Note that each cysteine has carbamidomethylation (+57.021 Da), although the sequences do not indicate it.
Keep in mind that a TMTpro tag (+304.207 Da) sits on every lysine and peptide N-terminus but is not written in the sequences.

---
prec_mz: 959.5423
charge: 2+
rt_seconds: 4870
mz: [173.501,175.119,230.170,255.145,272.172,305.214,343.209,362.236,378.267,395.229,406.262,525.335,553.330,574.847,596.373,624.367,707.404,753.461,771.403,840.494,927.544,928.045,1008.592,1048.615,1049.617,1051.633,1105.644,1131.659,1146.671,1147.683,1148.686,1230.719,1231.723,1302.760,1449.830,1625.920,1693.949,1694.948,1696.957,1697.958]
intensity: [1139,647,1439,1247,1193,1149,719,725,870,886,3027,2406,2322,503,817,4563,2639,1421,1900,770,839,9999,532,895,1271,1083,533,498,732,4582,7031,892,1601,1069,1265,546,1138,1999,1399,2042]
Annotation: [(175.119, "y1"), (272.172, "y2"), (343.209, "y3"), (753.461, "y7"), (840.494, "y8"), (1147.683, "y11"), (406.262, "b1"), (553.330, "b2"), (624.367, "b3"), (771.403, "b4"), (255.145, "y2-NH3"), (1230.719, "y12-CH4SO"), (707.404, "b4-CH4SO"), (378.267, "a1"), (525.335, "a2"), (596.373, "a3"), (927.544, "precursor-CH4SO^2"), (395.229, "PPLS internal"), (305.214, "intact tag")]
Candidate: TFAM[+15.9949]PPLSPSLIAPR (prob. 99%)
PTMs: oxidation on M4 | Elemental formula: C82[13C]7H145N19[15N]2O23S | Monoisotopic mass: 1917.0718 Da | Cleavages seen: 9 of 14 | Protein: Intercellular adhesion molecule 5 (Icam5, D4A435) | Protein positions: 223-237 | Species: Rattus norvegicus | Neutral mass: 1917.070 Da | Residues whose order the peaks leave open: P5-L7, P9-I12

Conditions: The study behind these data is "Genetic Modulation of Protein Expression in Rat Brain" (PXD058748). The sample derives from Rattus norvegicus. The protein sample was treated with trypsin for digestion. For these measurements the instrument was Orbitrap Fusion and fragmentation was done by HCD.